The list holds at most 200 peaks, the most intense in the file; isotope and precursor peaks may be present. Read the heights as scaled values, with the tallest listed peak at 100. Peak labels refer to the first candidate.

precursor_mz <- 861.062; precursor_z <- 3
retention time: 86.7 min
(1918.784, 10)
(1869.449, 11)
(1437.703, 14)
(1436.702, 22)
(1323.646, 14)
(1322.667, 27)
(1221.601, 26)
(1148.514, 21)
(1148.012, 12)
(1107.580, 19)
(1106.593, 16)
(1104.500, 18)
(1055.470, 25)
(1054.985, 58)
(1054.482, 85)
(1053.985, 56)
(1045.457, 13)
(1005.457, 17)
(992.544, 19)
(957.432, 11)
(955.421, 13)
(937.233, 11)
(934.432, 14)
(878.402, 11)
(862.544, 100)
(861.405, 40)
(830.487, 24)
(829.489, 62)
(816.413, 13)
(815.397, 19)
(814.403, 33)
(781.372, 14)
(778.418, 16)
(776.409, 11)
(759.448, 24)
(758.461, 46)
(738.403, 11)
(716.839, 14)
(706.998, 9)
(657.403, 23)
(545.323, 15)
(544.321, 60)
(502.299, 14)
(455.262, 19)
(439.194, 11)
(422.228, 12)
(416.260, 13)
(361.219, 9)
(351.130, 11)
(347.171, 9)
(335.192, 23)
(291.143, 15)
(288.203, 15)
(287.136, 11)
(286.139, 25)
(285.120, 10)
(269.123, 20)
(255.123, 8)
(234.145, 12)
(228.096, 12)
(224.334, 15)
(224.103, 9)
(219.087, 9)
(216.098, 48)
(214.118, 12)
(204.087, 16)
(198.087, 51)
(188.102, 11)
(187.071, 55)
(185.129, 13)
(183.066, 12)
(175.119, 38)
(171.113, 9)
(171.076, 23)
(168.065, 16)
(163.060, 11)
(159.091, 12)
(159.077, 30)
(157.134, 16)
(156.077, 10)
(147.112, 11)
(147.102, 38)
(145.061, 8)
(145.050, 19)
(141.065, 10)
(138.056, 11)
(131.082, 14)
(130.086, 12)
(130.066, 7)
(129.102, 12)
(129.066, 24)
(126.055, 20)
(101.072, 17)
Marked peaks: y18^2+i = 1054.482; y18^2+2i = 1054.985; y18^2 = 1053.985; b3-H2O = 198.087; b3 = 216.098; b2 = 129.066; y3 = 335.192; y20^2+i = 1148.514; b4-H2O = 269.123; y19^2 = 1104.500; a2 = 101.072; y17^2 = 1005.457; y8 = 934.432; y13^2 = 781.372; y18-NH3^2 = 1045.457; y2 = 234.145; y1-H2O = 129.102; y3-H2O^2 = 159.091; y4 = 422.228; y1-NH3 = 130.086; y20^2 = 1148.012; a3 = 188.102; b4 = 287.136; y1 = 147.112
Plausible peptides:
1. GASASTPTSEMPRPNYPNDWSTSK 0.99
Modified residues: none | Explained intensity: 30% | Cleavages seen: 12 of 23 | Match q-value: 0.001 | Source protein: Uncharacterized protein (CHLRE_09g409600v5, A0A2K3DFJ1) | Protein positions: 154-177 | Organism: Chlamydomonas reinhardtii | Neutral mass: 2580.164 Da
Probably mixed in: DAVNTDNYATIQQLR/2 at m/z 861.43, with y1 = 175.119; b2 = 187.071; b3 = 286.139; y2 = 288.203; y3 = 416.260; y4 = 544.321; y5 = 657.403; y7 = 829.489; y9 = 1106.593; y11 = 1322.667

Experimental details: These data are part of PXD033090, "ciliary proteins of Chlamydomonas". Species sampled: Chlamydomonas reinhardtii. The sample: strain: 21gr (CC-1690, mt+); genotype: wild type; material: cilia. Digestion enzyme: trypsin. Which instrument and fragmentation? Q Exactive HF and HCD.